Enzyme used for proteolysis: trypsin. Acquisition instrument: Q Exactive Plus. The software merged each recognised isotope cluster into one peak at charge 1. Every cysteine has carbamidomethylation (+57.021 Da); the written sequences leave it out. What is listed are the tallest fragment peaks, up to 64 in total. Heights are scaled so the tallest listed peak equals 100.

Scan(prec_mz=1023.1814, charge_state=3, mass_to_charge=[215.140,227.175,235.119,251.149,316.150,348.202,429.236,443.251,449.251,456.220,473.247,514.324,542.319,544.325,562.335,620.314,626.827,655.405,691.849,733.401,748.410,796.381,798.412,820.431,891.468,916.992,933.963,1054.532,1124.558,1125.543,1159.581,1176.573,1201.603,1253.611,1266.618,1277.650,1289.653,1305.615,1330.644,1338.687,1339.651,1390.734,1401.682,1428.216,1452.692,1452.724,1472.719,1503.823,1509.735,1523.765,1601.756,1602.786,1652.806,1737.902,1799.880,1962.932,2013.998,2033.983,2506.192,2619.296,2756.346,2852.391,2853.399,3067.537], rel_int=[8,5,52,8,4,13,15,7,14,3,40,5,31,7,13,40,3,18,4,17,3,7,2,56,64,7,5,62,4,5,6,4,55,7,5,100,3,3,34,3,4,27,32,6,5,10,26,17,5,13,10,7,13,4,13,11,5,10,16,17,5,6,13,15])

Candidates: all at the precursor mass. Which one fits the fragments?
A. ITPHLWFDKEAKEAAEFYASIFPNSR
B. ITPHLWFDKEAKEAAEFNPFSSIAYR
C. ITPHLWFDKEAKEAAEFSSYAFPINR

ITPHLWFDKEAKEAAEFYASIFPNSR (A). Matched ions (b and y): 26 for A, 20 for B and 20 for C.

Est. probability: 99%
Peaks accounted for: 215.140 [b(2)], 235.119 [internal PH], 251.149 [internal HL], 348.202 [internal PHL], 449.251 [b(4)], 456.220 [y(4)-NH3], 473.247 [y(4)], 544.325 [b(5)-H2O], 562.335 [b(5)], 620.314 [y(5)], 733.401 [y(6)], 748.410 [b(6)], 796.381 [internal PHLWFD], 798.412 [b(13)^2+], 820.431 [y(7)], 891.468 [y(8)], 933.963 [b(16)^2+], 1054.532 [y(9)], 1124.558 [b(19)^2+], 1201.603 [y(10)], 1253.611 [y(21)^2+], 1330.644 [y(11)], 1338.687 [b(11)], 1401.682 [y(12)], 1472.719 [y(13)], 1601.756 [y(14)], 1737.902 [b(15)], 2013.998 [b(17)], 2506.192 [y(21)], 2619.296 [y(22)], 2756.346 [y(23)], 2853.399 [y(24)], 3067.537 [precursor]